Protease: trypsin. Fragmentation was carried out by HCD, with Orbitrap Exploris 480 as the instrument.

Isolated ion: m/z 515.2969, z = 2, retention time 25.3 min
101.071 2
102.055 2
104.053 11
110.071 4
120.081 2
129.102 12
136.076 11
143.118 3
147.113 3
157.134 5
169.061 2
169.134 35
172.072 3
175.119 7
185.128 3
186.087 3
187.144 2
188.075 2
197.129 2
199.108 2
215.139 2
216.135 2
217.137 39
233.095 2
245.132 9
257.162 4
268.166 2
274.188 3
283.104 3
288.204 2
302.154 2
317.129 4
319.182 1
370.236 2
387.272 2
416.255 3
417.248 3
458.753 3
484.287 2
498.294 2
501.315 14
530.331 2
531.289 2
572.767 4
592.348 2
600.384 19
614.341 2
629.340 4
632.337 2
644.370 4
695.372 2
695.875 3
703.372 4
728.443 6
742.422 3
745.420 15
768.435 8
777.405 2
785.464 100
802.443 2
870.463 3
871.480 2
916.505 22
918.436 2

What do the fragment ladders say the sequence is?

The precursor ion at m/z 515.2969 carries charge 2+, so its neutral mass is 1028.579 Da.

y fragments, read from the C-terminus, starting with one water and one proton (19.018):
y1 175.119: +156.101 = R
y2 274.188: +99.069 = V
y3 387.272: +113.084 = L/I
y4 501.315: +114.043 = N
y5 600.384: +99.069 = V
y6 728.443: +128.059 = Q
y7 785.464: +57.021 = G
y8 916.505: +131.041 = M
Intact peptide (MH+) less the final y ion: 113.08 = L/I

b ions: N-terminus first, starting mass one proton (1.007):
b2 245.132: +244.125 = a gap consistent with F + P, or L/I + M
b3 302.154: +57.022 = G

The match is LMGQVNLVR (calculated mass 1028.580 Da). The steps do not tell L from I, so the letters chosen there are not shown by the ladders.

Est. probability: 0.99
Peaks accounted for:
m/z 175.119: y1
m/z 274.188: y2
m/z 387.272: y3
m/z 501.315: y4
m/z 600.384: y5
m/z 728.443: y6
m/z 785.464: y7
m/z 916.505: y8
m/z 458.753: y8++
m/z 245.132: b2
m/z 302.154: b3
m/z 257.162: y2-NH3
m/z 484.287: y4-NH3
m/z 768.435: y7-NH3
m/z 217.137: a2
m/z 186.087: int GQ
m/z 317.129: int MGQ
m/z 101.071: imm(Q)
m/z 104.053: imm(M)